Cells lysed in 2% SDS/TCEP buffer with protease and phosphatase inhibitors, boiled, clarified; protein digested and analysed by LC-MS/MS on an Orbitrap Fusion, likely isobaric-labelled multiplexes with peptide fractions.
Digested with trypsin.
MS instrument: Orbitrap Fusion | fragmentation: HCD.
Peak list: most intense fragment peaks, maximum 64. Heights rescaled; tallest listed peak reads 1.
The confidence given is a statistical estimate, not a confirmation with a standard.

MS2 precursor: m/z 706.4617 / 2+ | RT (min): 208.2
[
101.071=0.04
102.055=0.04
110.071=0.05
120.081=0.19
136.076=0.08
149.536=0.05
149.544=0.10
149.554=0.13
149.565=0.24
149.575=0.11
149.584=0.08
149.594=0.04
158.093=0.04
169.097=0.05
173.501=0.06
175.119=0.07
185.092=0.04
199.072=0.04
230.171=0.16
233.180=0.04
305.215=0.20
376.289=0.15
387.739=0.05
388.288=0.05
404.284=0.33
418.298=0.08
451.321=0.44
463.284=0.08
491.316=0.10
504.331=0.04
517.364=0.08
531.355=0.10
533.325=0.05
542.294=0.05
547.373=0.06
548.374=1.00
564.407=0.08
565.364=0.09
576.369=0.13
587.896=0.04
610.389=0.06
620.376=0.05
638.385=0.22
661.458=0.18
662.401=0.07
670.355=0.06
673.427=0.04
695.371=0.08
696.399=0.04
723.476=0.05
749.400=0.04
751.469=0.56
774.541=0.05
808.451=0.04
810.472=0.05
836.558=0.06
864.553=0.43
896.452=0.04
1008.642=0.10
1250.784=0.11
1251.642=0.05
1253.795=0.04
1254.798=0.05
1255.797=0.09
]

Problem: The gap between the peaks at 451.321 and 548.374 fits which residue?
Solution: Subtraction gives 97.053, which matches the residue mass of proline (P) (97.053).

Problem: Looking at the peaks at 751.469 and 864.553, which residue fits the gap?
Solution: Taking the difference yields 113.084, in agreement with leucine or isoleucine (L/I), residue mass 113.084.

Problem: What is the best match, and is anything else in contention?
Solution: (+304.21)-VSFLLPK(+304.21)
P(correct): 99%

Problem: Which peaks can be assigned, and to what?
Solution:
548.374 → y2
751.469 → b4
451.321 → y1
864.553 → b5
404.284 → b1
638.385 → b3
305.215 → whole tag
120.081 → imm(F)
661.458 → y3
376.289 → a1
491.316 → b2
1008.642 → y6
610.389 → a3
836.558 → a5
774.541 → y4
620.376 → b3-H2O
723.476 → a4